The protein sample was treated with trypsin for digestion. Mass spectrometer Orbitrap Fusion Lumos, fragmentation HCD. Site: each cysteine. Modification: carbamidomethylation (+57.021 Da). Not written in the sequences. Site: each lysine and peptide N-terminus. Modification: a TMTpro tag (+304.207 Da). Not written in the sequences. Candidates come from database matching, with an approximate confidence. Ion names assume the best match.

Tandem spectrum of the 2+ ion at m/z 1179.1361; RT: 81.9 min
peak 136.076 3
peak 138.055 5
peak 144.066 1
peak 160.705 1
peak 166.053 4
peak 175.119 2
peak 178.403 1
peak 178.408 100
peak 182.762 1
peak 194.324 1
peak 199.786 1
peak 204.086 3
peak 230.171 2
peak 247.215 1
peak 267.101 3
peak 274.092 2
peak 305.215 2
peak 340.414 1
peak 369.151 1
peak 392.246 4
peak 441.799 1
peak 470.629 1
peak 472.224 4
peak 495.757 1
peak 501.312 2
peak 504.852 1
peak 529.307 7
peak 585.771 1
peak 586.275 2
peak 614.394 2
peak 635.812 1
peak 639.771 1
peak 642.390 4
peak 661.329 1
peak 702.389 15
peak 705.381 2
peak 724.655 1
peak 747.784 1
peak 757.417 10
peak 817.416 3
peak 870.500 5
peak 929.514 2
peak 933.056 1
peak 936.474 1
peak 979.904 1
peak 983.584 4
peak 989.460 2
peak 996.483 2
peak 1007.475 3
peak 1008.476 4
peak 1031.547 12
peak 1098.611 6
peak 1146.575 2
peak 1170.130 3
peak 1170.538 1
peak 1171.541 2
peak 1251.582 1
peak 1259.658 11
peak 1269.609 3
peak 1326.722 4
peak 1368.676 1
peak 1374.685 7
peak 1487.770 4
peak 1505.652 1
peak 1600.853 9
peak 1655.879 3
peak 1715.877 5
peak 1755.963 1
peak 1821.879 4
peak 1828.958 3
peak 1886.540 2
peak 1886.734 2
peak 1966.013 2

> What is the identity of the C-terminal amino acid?
R, that is, arginine.

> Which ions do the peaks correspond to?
{"175.12": "y1 +R", "702.39": "y6", "817.42": "y7 +D", "1031.55": "y9 +TI", "1146.58": "y10 +D", "1259.66": "y11 +L", "1374.69": "y12 +D", "1487.77": "y13 +I", "1600.85": "y14 +L", "1715.88": "y15 +D", "1828.96": "y16 +I", "1966.01": "y17 +H", "392.25": "b1 +S", "529.31": "b2 +H", "642.39": "b3 +I", "757.42": "b4 +D", "870.50": "b5 +L", "983.58": "b6 +I", "1098.61": "b7 +D", "1326.72": "b9 +LD", "1655.88": "b12 +TID", "705.38": "b10-18^2", "501.31": "a2", "614.39": "a3", "1170.13": "precursor-18^2", "305.22": "intact tag"}

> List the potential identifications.
SHIDLIDLDTIDVSNLNR
How sure: confident, 99%
Close rivals: none found

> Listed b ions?
b1, b2, b3, b4, b5, b6, b7, b9 and b12.

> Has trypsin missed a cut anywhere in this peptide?
The peptide contains none.